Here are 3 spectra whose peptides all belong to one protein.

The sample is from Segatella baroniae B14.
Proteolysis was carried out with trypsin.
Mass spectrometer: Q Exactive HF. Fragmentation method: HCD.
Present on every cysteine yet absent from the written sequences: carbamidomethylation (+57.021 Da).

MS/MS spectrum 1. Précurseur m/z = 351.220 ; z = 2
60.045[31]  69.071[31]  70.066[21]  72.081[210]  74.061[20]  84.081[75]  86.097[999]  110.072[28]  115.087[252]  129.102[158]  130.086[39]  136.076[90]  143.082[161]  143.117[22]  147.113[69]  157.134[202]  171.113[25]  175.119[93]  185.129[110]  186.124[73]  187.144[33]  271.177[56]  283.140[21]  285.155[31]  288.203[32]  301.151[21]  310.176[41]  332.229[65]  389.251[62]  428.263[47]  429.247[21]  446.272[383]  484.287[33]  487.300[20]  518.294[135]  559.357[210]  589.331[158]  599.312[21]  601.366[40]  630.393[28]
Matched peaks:
m/z 175.119: y1
m/z 288.203: y2
m/z 389.251: y3
m/z 446.272: y4
m/z 559.357: y5
m/z 630.393: y6
m/z 143.082: b2
m/z 271.177: y2-NH3
m/z 428.263: y4-H2O
m/z 429.247: y4-NH3
m/z 115.087: a2
m/z 143.117: int. LG-CO
m/z 157.134: int. AL-CO
m/z 171.113: int. LG
m/z 185.129: int. AL
m/z 74.061: immonium T
m/z 86.097: immonium L/I
Likeliest peptide: AALGTIR
Confidence: almost certain
Lower-ranked matches: none in contention

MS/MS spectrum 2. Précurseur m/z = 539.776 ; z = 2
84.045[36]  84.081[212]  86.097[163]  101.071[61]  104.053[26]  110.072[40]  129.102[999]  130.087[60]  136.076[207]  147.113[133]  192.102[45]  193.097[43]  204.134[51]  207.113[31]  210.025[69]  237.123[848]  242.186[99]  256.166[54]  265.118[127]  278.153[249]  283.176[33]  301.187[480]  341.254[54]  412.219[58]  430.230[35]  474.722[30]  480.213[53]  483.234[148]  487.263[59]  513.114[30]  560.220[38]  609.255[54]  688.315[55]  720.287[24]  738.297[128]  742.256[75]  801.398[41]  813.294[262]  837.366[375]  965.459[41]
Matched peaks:
m/z 147.113: y1
m/z 278.153: y2
m/z 480.213: y4
m/z 609.255: y5
m/z 738.297: y6
m/z 837.366: y7
m/z 965.459: y8
m/z 483.234: y8++
m/z 242.186: b2
m/z 341.254: b3
m/z 801.398: b7
m/z 129.102: y1-H2O
m/z 130.087: y1-NH3
m/z 720.287: y6-H2O
m/z 474.722: y8-NH3++
m/z 84.045: immonium E-H2O
m/z 84.081: immonium K-NH3
m/z 86.097: immonium L/I
m/z 104.053: immonium M
Likeliest peptide: IKVEESDMK
Confidence: almost certain
Lower-ranked matches: none in contention

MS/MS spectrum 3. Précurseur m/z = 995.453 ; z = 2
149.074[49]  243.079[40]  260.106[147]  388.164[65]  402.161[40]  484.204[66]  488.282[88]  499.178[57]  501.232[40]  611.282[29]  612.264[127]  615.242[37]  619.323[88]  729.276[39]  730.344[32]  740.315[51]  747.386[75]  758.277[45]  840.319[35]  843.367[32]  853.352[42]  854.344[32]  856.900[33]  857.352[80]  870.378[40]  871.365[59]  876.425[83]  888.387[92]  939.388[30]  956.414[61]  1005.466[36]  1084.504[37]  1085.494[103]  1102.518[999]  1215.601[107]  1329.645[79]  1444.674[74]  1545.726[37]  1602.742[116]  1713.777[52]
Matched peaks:
m/z 488.282: y4
m/z 619.323: y5
m/z 747.386: y6
m/z 876.425: y7
m/z 1005.466: y8
m/z 1102.518: y9
m/z 1215.601: y10
m/z 1329.645: y11
m/z 1444.674: y12
m/z 1545.726: y13
m/z 1602.742: y14
m/z 260.106: b2
m/z 388.164: b3
m/z 888.387: b8
m/z 1084.504: y9-H2O
m/z 1085.494: y9-NH3
m/z 1713.777: y15-NH3
m/z 856.900: y15-H2O++
m/z 243.079: b2-NH3
m/z 758.277: b7-NH3
m/z 870.378: b8-H2O
m/z 871.365: b8-NH3
m/z 402.161: int. QGTD
m/z 484.204: int. PEEQ
m/z 615.242: int. PEEQM
Likeliest peptide: MQQGTDNLPEEQMNQVK
Confidence: almost certain
Lower-ranked matches: none in contention

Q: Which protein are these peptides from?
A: Uncharacterized protein (PBR_0176, D8DZW9).

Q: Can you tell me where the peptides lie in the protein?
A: AALGTIR (2-8), MQQGTDNLPEEQMNQVK (71-87), IKVEESDMK (234-242).

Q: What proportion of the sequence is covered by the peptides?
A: 33 of its 714 residues (5%).